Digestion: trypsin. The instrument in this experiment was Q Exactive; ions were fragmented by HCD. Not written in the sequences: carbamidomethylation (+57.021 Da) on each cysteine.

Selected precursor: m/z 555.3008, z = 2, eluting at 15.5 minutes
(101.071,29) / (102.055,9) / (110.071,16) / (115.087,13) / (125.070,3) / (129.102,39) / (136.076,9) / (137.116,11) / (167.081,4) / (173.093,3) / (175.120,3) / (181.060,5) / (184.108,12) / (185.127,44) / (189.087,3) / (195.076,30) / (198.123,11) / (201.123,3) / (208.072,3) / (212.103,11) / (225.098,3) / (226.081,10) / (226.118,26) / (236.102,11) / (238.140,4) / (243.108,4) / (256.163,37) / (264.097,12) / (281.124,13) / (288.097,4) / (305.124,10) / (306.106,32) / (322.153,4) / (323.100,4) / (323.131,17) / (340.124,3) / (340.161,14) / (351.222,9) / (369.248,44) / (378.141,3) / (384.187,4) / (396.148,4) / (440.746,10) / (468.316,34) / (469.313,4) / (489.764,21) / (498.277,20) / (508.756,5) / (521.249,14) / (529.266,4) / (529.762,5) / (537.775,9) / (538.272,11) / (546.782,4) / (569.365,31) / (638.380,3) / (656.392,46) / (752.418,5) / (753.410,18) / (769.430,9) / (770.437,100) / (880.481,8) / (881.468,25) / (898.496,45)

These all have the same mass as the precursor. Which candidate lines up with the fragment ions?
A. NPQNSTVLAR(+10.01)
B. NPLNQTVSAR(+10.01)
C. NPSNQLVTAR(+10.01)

Option A. b and y ion matches: 11 for A, 5 for B and 6 for C.

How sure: very high, 99%
Labelled peaks: 185.127 -> y1 +R(+10.01), 256.163 -> y2 +A, 369.248 -> y3 +L, 468.316 -> y4 +V, 569.365 -> y5 +T, 656.392 -> y6 +S, 770.437 -> y7 +N, 898.496 -> y8 +Q, 498.277 -> y9++ +P, 212.103 -> b2 +NP, 340.161 -> b3 +Q, 638.380 -> y6-H2O, 753.410 -> y7-NH3, 880.481 -> y8-H2O, 881.468 -> y8-NH3, 440.746 -> y8-H2O++, 489.764 -> y9-NH3++, 195.076 -> b2-NH3, 322.153 -> b3-H2O, 323.131 -> b3-NH3, 184.108 -> a2, 546.782 -> parent-NH3++, 189.087 -> ST internal, 198.123 -> PQ-CO internal, 201.123 -> TV internal, 226.118 -> PQ internal, 243.108 -> QN internal, 101.071 -> immonium Q